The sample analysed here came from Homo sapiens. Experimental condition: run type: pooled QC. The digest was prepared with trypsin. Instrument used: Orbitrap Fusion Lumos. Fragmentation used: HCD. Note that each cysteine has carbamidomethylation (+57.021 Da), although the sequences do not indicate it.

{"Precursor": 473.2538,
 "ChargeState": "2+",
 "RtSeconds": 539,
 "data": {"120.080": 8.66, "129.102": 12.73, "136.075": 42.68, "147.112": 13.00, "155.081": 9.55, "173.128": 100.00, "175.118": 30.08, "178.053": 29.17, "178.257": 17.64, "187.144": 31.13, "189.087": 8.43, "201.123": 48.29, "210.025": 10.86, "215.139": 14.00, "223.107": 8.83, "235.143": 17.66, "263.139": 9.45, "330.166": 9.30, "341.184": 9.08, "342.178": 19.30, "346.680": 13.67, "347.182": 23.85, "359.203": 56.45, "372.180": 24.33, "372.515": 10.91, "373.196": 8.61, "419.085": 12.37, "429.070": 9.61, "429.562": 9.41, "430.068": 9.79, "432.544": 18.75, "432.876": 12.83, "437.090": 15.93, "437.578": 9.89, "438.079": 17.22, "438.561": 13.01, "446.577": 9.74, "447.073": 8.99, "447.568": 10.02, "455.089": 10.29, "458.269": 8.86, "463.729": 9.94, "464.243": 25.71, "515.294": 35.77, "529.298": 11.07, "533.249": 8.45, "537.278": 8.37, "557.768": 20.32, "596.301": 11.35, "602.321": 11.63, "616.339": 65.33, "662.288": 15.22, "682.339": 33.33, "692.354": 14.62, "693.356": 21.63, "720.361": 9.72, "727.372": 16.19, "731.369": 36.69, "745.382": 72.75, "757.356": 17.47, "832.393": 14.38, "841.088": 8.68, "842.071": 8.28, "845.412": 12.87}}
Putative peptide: TLESGVPSR 99%
Molecular formula: C39H68N12O15
Calculated mass: 944.4927 Da
Bonds covered: 6 of 8
Neutral mass: 944.493 Da
Cleavage: one end was not made by the enzyme
Peaks accounted for:
| m/z | ion |
|---|---|
| 175.118 | y1 |
| 187.144 | a2 |
| 215.139 | b2 |
| 330.166 | int(LES) |
| 341.184 | int(SGVP) |
| 342.178 | y3-NH3 |
| 359.203 | y3 |
| 458.269 | y4 |
| 464.243 | precursor-H2O²⁺ |
| 515.294 | y5 |
| 602.321 | y6 |
| 731.369 | y7 |